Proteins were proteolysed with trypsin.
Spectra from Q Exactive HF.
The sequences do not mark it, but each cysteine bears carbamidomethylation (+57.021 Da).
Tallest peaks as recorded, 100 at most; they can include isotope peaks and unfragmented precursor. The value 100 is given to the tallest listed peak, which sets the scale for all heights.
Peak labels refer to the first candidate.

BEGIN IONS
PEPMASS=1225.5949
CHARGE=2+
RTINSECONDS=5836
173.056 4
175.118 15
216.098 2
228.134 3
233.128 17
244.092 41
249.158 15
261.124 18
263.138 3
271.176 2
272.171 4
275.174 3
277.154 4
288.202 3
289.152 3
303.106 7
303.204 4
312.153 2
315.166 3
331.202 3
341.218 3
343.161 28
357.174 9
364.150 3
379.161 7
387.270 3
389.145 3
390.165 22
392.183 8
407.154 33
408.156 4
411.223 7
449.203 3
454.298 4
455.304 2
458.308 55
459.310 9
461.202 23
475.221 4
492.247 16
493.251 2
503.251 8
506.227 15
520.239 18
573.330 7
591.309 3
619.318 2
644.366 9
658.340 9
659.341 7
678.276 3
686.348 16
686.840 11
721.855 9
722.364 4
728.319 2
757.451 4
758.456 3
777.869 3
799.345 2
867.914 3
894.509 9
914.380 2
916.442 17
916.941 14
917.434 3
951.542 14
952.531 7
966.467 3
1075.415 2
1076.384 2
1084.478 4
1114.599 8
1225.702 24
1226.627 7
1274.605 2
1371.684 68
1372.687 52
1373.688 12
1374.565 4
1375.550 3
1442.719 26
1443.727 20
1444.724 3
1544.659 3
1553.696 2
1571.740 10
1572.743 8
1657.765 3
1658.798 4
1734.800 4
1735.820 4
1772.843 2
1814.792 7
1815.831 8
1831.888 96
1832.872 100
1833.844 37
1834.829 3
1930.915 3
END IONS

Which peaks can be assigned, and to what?
int. DG = 173.06 | y1 = 175.12 | int. GAV = 228.13 | int. PY-CO = 233.13 | int. DGA = 244.09 | a2 = 249.16 | int. PY = 261.12 | y2-NH3 = 271.18 | b2 = 277.15 | y2 = 288.20 | int. DGAV = 343.16 | int. IDGA = 357.17 | int. YEA = 364.15 | y3 = 387.27 | int. PYE = 390.17 | b3 = 392.18 | b4 = 449.20 | y4 = 458.31 | y4 M+1 = 459.31 | int. PYEA = 461.20 | a5 = 492.25 | a5 M+1 = 493.25 | b5 = 520.24 | y5 = 573.33 | a6 = 591.31 | b6 = 619.32 | y6 = 644.37 | y12++ = 686.35 | y13++ = 721.86 | int. PCYGHL = 728.32 | y7 = 757.45 | y7 M+1 = 758.46 | y14-NH3++ = 777.87 | y15++ = 867.91 | y8 = 894.51 | y16++ = 916.44 | y16++ M+1 = 916.94 | y9 = 951.54 | y10 = 1114.60 | y11 = 1274.61 | y12 = 1371.68 | y12 M+1 = 1372.69 | y12 M+2 = 1373.69 | y13 = 1442.72 | y13 M+1 = 1443.73 | y13 M+2 = 1444.72 | y14 = 1571.74 | y14 M+1 = 1572.74 | y15 = 1734.80 | y16 = 1831.89 | y17 = 1930.92

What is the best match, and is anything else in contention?
* YIDGAVPYEAPCYGHLADAVIR, 99%